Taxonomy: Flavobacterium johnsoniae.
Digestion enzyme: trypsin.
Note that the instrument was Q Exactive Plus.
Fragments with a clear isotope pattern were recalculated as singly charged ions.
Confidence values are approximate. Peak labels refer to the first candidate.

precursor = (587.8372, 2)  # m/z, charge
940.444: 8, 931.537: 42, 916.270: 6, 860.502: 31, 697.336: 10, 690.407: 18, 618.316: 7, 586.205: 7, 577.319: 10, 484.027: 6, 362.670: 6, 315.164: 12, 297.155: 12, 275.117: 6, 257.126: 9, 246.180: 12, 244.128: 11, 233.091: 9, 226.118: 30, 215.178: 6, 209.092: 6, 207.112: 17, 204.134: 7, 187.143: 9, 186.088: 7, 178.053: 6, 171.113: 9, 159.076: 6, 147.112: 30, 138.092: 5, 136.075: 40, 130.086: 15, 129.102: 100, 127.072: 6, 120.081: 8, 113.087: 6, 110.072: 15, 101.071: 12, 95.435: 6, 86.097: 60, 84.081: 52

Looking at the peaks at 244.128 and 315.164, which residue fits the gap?
Subtraction gives 71.036, which matches the residue mass of alanine (A) (71.037).

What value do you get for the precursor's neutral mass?
Neutral mass = 2 × (m/z − 1.00728) = 1173.660 Da.

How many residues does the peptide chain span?
11 residues in total.

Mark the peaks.
y1-H2O at 129.102, imm. L/I at 86.097, imm. K-NH3 at 84.081, y9 at 931.537, y8 at 860.502, b2-H2O at 226.118, y1 at 147.112, y6 at 690.407, y1-NH3 at 130.086, y2 at 246.180, b3-H2O at 297.155, b3 at 315.164, b2 at 244.128, y5 at 577.319, int. GL at 171.113

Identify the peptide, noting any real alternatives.
DKAGLITTEVK
Posterior probability: 99%
Competing matches: none

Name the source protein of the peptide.
Aspartyl protease (Fjoh_4024, A5FCP0), residues 157 to 167.